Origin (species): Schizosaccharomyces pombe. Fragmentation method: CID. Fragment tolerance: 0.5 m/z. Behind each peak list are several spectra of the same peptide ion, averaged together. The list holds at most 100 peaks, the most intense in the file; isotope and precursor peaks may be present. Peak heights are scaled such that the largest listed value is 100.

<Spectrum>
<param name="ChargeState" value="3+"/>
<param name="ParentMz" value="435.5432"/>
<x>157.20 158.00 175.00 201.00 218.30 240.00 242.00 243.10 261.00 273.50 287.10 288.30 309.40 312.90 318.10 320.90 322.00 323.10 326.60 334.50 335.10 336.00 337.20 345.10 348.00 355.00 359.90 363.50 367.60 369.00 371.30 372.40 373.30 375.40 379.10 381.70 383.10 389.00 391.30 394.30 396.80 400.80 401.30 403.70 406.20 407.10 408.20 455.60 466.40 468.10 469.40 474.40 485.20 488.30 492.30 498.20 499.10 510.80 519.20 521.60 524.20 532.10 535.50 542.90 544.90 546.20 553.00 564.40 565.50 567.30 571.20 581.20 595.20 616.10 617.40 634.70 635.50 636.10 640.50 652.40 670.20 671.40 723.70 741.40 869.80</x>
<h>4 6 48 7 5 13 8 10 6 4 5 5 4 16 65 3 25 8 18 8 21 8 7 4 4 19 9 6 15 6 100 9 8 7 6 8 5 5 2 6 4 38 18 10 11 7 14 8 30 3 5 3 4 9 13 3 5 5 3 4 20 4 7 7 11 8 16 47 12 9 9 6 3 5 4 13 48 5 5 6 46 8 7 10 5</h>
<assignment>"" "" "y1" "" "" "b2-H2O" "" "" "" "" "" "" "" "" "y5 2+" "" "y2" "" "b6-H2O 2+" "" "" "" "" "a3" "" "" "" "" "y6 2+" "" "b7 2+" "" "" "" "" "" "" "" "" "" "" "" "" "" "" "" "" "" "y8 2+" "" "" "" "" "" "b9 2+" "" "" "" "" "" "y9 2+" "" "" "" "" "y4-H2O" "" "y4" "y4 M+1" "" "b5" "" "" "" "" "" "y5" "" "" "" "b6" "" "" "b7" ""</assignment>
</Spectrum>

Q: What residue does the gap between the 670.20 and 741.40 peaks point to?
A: The distance between the peaks is 71.20, which fits the residue mass of alanine (A), 71.04.

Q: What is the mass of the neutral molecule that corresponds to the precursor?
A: 1303.608 Da, where the mass equals 3 times (m/z − 1.00728).

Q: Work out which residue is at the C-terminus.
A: Arginine, written R.

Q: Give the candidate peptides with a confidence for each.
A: EQDPTVAEIM(+15.99)R (99%)

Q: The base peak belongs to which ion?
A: Peak m/z 371.30 -> b7 2+: the first 7 residues (EQDPTVA), charge 2+.

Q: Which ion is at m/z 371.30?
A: That's b7 2+ at m/z 371.30, in other words the first 7 residues (EQDPTVA), charge 2+.

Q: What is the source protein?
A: Probable serine hydroxymethyltransferase, cytosolic (SPAC24C9.12c, O13972), residues 14 to 24.